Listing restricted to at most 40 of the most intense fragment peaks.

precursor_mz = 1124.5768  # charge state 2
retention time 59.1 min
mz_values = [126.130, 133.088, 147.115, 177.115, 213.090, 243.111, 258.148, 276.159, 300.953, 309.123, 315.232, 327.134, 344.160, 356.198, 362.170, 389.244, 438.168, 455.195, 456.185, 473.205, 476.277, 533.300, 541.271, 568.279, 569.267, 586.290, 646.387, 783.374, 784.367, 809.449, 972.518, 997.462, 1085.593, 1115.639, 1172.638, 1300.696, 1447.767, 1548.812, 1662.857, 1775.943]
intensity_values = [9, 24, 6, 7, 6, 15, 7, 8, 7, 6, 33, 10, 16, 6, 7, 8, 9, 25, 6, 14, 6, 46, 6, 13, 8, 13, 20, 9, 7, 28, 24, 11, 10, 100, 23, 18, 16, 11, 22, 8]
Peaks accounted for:
y1 +K 147.115
y2 +E 276.159
y3 +I 389.244
y4 +S 476.277
y5 +G 533.300
y6 +I 646.387
y7 +Y 809.449
y8 +Y 972.518
y9 +L 1085.593
y10 +S 1172.638
y11 +Q 1300.696
y12 +F 1447.767
y13 +T 1548.812
y14 +N 1662.857
y15 +L 1775.943
b4 473.205
b5 +L 586.290
y2-18 258.148
b2-18 213.090
b3-18 327.134
b4-18 455.195
b5-18 568.279
b5-17 569.267
b7-18 783.374
internal-NQ 243.111
internal-TNQ 344.160
internal-NQL 356.198
Matches: {"ETNQLNTFQSLYYIGSIEK": "secure"}
Modifications: none
Chemical formula: C101H154N24O34
Mass error: +14.7 ppm
Explained intensity: 63%
Stretches of unproven order: E1-Q4

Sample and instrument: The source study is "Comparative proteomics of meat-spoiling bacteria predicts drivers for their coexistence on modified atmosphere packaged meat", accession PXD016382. Proteins were cut into peptides with trypsin. Peptides were fragmented with HCD and the spectra were recorded on Q Exactive HF-X.